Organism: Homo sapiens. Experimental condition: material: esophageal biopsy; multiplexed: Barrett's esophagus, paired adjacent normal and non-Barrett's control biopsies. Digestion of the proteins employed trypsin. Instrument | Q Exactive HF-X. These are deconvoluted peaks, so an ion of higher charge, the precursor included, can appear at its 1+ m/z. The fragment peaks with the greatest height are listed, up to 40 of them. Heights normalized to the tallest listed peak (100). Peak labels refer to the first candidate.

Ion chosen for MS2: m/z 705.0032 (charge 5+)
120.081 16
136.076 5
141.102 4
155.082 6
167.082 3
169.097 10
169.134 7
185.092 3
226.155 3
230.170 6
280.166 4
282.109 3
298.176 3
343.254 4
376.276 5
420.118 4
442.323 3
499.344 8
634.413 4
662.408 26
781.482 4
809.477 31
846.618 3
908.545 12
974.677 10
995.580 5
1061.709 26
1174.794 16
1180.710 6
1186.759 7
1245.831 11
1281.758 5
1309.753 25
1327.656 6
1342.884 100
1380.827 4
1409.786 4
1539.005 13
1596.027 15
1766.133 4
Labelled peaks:
m/z 376.276: y1
m/z 846.618: y3
m/z 974.677: y5
m/z 1061.709: y6
m/z 1174.794: y7
m/z 1245.831: y8
m/z 1342.884: y9
m/z 1539.005: y11
m/z 1596.027: y12
m/z 1766.133: y14
m/z 343.254: b1
m/z 442.323: b2
m/z 499.344: b3
m/z 662.408: b4
m/z 809.477: b5
m/z 908.545: b6
m/z 995.580: b7
m/z 1327.656: b10
m/z 634.413: a4
m/z 781.482: a5
m/z 141.102: internal PA-CO
m/z 155.082: internal GP
m/z 167.082: internal PS-H2O
m/z 169.097: internal PA
m/z 185.092: internal PS
m/z 280.166: internal PSI-H2O
m/z 298.176: internal PSI
m/z 420.118: internal SGC[+57.0215]D
m/z 120.081: immonium F
m/z 136.076: immonium Y
m/z 230.170: tag ion
Peptide call: [+229.1629]-IVGYFVSGC[+57.0215]DPSIMGIGPVPAISGALK[+229.1629]K[+229.1629]
Estimated probability: 0.99
PTMs: a TMT 6/10/11-plex tag on the N-terminus, carbamidomethylation on C9, a TMT 6/10/11-plex tag on K27 and a TMT 6/10/11-plex tag on K28
Theoretical neutral mass: 3519.9806 Da
Matched intensity: 85%
Bonds covered: 18 of 27
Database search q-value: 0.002
Precursor neutral mass: 3519.980 Da
Order not fixed by the main ion series: G8-D10, P11-M14, G15-I16, P18-V19, G24-A25, L26-K27